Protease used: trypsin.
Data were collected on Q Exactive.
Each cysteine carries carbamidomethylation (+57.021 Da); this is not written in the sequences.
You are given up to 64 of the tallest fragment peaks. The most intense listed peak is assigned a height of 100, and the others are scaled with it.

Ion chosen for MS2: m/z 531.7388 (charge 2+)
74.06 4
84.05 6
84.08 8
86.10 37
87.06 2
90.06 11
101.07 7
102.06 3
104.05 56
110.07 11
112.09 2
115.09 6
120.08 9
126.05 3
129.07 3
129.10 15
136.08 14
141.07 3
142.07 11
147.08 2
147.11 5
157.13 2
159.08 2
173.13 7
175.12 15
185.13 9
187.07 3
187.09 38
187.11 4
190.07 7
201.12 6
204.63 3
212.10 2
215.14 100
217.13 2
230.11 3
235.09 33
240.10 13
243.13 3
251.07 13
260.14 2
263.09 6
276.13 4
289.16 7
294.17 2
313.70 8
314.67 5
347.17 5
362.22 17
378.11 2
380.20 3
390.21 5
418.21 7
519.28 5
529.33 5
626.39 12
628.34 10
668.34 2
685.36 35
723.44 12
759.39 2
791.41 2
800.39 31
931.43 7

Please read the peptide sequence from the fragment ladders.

Charge 2+ and m/z 531.7388 put the neutral mass of the precursor at 1061.463 Da.

With water plus a proton (19.018) as the starting point, the y ladder from the C-terminus reads:
y1 175.12: +156.10 = R
y2 289.16: +114.04 = N
y3 418.21: +129.05 = E
y5 628.34: +210.13 = a gap that fits L/I + P (order open)
y6 685.36: +57.02 = G
y7 800.39: +115.03 = D
y8 931.43: +131.04 = M
Spacing between the final y ion and MH+: 131.04 = M

The b-ion series, read from the N-terminus, with a start of 1.007 (one proton):
b2 263.09: +262.08 = a gap that fits D + F, or M + M (order open)
b3 378.11: +115.02 = D

These singly charged ions give only part of the sequence: MMDG(210.13 Da)ENR.

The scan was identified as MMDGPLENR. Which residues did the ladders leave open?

The gap of 210.13 is PL, calculated 210.137.
Total: 1061.463 Da calculated, 1061.463 Da from the precursor.

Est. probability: 99%
Fragment assignments:
Imm-E-H2O	84.05
Imm-L/I	86.10
Imm-N	87.06
Imm-E	102.06
Imm-M	104.05
Imm-R-NH3	112.09
y1+	175.12
a2+	235.09
b2+	263.09
y2+	289.16
y5++	314.67
b3+	378.11
y3+	418.21
y5+	628.34
y6-NH3+	668.34
y6+	685.36
y7+	800.39
y8+	931.43